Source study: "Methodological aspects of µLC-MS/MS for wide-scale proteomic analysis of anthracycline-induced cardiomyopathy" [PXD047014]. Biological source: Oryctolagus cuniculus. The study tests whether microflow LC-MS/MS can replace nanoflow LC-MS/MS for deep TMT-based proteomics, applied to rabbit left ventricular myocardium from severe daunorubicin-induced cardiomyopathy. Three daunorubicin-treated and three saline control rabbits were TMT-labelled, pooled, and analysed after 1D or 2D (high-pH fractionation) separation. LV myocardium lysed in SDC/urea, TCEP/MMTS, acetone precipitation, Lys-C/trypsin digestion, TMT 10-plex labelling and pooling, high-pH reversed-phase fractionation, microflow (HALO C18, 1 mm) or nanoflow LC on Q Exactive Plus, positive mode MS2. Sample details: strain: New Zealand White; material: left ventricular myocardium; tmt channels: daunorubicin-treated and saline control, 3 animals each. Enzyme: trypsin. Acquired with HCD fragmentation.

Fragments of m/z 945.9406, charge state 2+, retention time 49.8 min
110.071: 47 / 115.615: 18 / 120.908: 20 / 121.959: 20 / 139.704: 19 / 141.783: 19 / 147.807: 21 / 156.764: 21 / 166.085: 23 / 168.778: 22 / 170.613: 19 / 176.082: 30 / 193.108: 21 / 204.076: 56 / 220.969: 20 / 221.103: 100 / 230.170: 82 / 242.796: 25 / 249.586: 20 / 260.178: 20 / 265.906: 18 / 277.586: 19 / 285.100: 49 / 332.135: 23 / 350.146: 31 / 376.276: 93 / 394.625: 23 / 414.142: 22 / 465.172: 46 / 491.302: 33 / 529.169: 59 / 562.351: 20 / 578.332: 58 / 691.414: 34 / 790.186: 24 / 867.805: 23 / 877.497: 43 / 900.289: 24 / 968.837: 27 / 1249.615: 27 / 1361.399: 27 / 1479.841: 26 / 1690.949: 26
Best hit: M[+15.9949]HEDINEEWISDK[+229.1629]
How sure: probable, 85%
Other candidates: MH[+15.9949]EDINEEWISDK[+229.1629] - unlikely, 10%
Localization is not certain.
Mods: oxidation on M1 and a TMT 6/10/11-plex tag on K13
Molecular formula: C78[13C]4H124N19[15N]O29S
Precursor mass error: -0.1 ppm
Bonds covered: 9 of 12
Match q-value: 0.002
Measured neutral mass: 1889.867 Da
Stretches of unproven order: M1-H2, N6-E8
Peak annotations (top candidate):
110.071: 47 imm(H) / 115.615: 18 unknown / 120.908: 20 unknown / 121.959: 20 unknown / 139.704: 19 unknown / 141.783: 19 unknown / 147.807: 21 unknown / 156.764: 21 unknown / 166.085: 23 unknown / 168.778: 22 unknown / 170.613: 19 unknown / 176.082: 30 unknown / 193.108: 21 unknown / 204.076: 56 unknown / 220.969: 20 unknown / 221.103: 100 b2-CH4SO / 230.170: 82 tag ion / 242.796: 25 unknown / 249.586: 20 unknown / 260.178: 20 unknown / 265.906: 18 unknown / 277.586: 19 unknown / 285.100: 49 b2 / 332.135: 23 unknown / 350.146: 31 b3-CH4SO / 376.276: 93 y1 / 394.625: 23 unknown / 414.142: 22 b3 / 465.172: 46 b4-CH4SO / 491.302: 33 y2 / 529.169: 59 b4 / 562.351: 20 unknown / 578.332: 58 y3 / 691.414: 34 y4 / 790.186: 24 unknown / 867.805: 23 unknown / 877.497: 43 y5 / 900.289: 24 unknown / 968.837: 27 unknown / 1249.615: 27 y8 / 1361.399: 27 unknown / 1479.841: 26 unknown / 1690.949: 26 unknown